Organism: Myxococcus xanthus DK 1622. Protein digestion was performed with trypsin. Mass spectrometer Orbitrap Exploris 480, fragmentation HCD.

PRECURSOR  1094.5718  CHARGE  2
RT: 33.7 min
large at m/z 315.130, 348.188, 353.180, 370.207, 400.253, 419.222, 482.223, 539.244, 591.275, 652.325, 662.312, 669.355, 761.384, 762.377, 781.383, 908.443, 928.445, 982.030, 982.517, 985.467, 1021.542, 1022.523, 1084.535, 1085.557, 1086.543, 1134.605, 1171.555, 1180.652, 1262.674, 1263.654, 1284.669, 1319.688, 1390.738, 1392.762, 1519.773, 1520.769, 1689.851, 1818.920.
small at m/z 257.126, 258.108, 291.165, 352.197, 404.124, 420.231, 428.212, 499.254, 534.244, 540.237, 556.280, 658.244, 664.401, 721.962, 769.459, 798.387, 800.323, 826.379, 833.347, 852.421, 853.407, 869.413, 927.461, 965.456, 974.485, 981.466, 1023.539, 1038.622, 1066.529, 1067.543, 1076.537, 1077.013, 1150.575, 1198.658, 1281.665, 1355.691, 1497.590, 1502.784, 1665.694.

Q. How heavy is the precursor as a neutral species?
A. (m/z − 1.00728) × 2 = 2187.129 Da.

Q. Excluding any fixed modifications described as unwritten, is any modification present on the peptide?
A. Nope.

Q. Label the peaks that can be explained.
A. 291.17 [y3 +SGK]; 348.19 [y4 +G]; 419.22 [y5 +A]; 534.24 [y6 +D]; 591.28 [y7 +G]; 662.31 [y8 +A]; 761.38 [y9 +V]; 908.44 [y10 +F]; 1021.54 [y11 +L]; 1134.61 [y12 +L]; 1262.67 [y13 +Q]; 1319.69 [y14 +G]; 1390.74 [y15 +A]; 1519.77 [y16 +E]; 1689.85 [y18 +GL]; 1818.92 [y19 +E]; 370.21 [b3 +QLQ]; 499.25 [b4 +E]; 556.28 [b5 +G]; 669.36 [b6 +L]; 798.39 [b7 +E]; 352.20 [b3-H2O]; 353.18 [b3-NH3]; 482.22 [b4-NH3]; 539.24 [b5-NH3]; 652.33 [b6-NH3]; 781.38 [b7-NH3]; 852.42 [b8-NH3]; 1150.58 [b11-NH3]; 1263.65 [b12-NH3]; 1085.56 [prec-H2O 2+]; 257.13 [int(AGQ)]; 258.11 [int(QE)]; 315.13 [int(QEG)]; 428.21 [int(LQEG)]; 1520.77 [y16 M+1]

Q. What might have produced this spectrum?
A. QLQEGLEAGQLLFVAGDAGSGK (prob. 90%)

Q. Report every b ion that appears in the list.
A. b3, b4, b5, b6 and b7.

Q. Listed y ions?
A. y3, y4, y5, y6, y7, y8, y9, y10, y11, y12, y13, y14, y15, y16, y18 and y19.

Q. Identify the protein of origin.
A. Bacterial transcriptional activator domain-containing protein (MXAN_3497, Q1D6N2), residues 292 to 313.